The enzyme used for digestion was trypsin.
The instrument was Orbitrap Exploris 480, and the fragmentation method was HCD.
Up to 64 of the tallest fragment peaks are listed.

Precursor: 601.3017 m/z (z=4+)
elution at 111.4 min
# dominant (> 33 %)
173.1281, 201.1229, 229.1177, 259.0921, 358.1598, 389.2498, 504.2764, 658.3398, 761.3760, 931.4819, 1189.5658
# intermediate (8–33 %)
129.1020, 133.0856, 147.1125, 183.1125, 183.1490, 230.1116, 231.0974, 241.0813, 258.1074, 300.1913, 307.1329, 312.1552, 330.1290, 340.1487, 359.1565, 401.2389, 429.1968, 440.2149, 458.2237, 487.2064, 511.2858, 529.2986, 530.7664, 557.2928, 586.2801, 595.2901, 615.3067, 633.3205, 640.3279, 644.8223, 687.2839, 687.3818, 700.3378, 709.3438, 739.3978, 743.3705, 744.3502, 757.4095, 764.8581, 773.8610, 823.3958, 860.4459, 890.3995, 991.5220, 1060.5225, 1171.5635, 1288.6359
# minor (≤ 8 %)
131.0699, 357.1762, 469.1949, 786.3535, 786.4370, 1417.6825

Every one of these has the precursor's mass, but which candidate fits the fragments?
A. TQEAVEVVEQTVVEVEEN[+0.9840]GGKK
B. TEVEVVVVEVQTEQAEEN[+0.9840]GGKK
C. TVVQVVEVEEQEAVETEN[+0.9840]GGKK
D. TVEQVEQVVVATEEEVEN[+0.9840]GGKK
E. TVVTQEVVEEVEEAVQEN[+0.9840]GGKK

It is E, TVVTQEVVEEVEEAVQEN[+0.9840]GGKK.

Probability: 0.99
Annotated peaks:
m/z 129.1020: y1-H2O
m/z 147.1125: y1
m/z 173.1281: a2
m/z 183.1125: b2-H2O
m/z 201.1229: b2
m/z 229.1177: EV internal
m/z 230.1116: TQ internal
m/z 231.0974: EE-CO internal
m/z 241.0813: EE-H2O internal
m/z 258.1074: QE internal
m/z 259.0921: EE internal
m/z 300.1913: b3
m/z 330.1290: EEA internal
m/z 340.1487: VEE-H2O internal
m/z 357.1762: QEV internal
m/z 358.1598: VEE internal
m/z 359.1565: TQE internal
m/z 389.2498: y4
m/z 401.2389: b4
m/z 429.1968: VEEA internal
m/z 458.2237: VTQE internal
m/z 487.2064: EEVE internal
m/z 504.2764: y5
m/z 511.2858: b5-H2O
m/z 529.2986: b5
m/z 530.7664: y10++
m/z 586.2801: y11-H2O++
m/z 595.2901: y11++
m/z 615.3067: y6-H2O
m/z 633.3205: y6
m/z 640.3279: b6-H2O
m/z 644.8223: y12++
m/z 658.3398: b6
m/z 700.3378: y13-H2O++
m/z 709.3438: y13++
m/z 739.3978: b7-H2O
m/z 743.3705: y7-H2O
m/z 744.3502: y7-NH3
m/z 757.4095: b7
m/z 761.3760: y7
m/z 764.8581: y14-H2O++
m/z 773.8610: y14++
m/z 823.3958: y15++
m/z 860.4459: y8
m/z 931.4819: y9
m/z 1060.5225: y10
m/z 1171.5635: y11-H2O
m/z 1189.5658: y11
m/z 1288.6359: y12
m/z 1417.6825: y13